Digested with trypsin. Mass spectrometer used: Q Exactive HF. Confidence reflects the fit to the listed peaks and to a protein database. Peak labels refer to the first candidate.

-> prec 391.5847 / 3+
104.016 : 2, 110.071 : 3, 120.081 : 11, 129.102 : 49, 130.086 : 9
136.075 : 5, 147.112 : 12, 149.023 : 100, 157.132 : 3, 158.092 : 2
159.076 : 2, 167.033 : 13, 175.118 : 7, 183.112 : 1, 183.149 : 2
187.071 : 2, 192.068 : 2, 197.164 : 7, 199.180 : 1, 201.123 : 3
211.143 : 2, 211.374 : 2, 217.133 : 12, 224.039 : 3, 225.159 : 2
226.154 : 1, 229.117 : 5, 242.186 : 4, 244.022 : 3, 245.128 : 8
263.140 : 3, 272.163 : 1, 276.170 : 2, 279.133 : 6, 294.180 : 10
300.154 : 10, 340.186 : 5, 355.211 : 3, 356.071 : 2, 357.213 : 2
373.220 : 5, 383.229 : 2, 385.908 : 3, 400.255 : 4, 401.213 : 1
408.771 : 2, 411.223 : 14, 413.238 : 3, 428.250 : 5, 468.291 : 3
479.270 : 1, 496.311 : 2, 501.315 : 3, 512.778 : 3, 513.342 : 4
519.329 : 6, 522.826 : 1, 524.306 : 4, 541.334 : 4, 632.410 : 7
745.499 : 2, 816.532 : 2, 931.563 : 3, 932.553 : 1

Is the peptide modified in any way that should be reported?
None.

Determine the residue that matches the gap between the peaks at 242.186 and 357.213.
Gap: 115.027 | Match: aspartate (D) | Residue mass: 115.027

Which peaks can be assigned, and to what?
- 147.112: y1 +K
- 294.180: y2 +F
- 519.329: y4 +KP
- 632.410: y5 +I
- 745.499: y6 +I
- 816.532: y7 +A
- 408.771: y7++
- 931.563: y8 +D
- 522.826: y9++ +I
- 242.186: b2 +KI
- 357.213: b3 +D
- 428.250: b4 +A
- 541.334: b5 +I
- 129.102: y1-H2O
- 130.086: y1-NH3
- 276.170: y2-H2O
- 373.220: y3-H2O
- 501.315: y4-H2O
- 400.255: y7-NH3++
- 225.159: b2-NH3
- 340.186: b3-NH3
- 411.223: b4-NH3
- 524.306: b5-NH3
- 513.342: a5
- 385.908: parent-NH3+++
- 300.154: IDA internal
- 413.238: IDAI internal
- 120.081: F immonium

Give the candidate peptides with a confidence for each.
KIDAIIKPFK
Conf.: 99%

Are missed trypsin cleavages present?
It contains 1, located after K1.